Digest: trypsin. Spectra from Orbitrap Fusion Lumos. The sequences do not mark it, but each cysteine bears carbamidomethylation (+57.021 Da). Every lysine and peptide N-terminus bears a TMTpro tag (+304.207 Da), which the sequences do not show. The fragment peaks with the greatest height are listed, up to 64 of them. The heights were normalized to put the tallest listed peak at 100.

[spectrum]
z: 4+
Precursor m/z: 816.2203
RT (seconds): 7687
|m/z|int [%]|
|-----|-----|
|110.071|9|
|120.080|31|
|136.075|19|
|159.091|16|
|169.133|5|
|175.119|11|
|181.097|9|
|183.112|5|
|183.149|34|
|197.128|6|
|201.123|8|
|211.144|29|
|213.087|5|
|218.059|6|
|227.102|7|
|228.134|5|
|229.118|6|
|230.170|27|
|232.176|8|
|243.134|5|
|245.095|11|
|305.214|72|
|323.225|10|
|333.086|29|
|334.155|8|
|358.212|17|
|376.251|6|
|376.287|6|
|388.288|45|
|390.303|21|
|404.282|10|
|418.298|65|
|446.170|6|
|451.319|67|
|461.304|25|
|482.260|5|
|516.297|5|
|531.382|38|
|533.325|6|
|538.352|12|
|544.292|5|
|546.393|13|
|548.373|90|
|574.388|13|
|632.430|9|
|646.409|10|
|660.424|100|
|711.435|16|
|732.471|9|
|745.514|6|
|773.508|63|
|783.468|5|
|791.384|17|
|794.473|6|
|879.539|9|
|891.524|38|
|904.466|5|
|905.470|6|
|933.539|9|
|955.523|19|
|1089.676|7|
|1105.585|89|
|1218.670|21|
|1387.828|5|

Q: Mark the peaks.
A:
y1 +K	451.32
y2 +P	548.37
y3 +Y	711.44
y5 +PM[Oxidation]	955.52
y6 +K	1387.83
b1 +I	418.30
b2 +L	531.38
b3 +E	660.42
b4 +L	773.51
b5 +C	933.54
b7 +GD	1105.59
b8 +L	1218.67
y4-CH4SO	794.47
y5-CH4SO	891.52
a1	390.30
a3	632.43
a4	745.51
internal LP-CO	183.15
internal DL-CO	201.12
internal LP	211.14
internal CG	218.06
internal DL	229.12
internal LE	243.13
internal PM[Oxidation]	245.10
internal CGD	333.09
internal FW	334.16
internal PIF	358.21
internal LCGD	446.17
internal PIFW	544.29
internal LK	546.39
internal WLK	732.47
internal FWLK	879.54
internal PIFWLK	1089.68
immonium F	120.08
immonium Y	136.08
immonium W	159.09
tag ion	305.21

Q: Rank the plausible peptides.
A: ILELCGDLPIFWLKPM[Oxidation]YPK - 0.99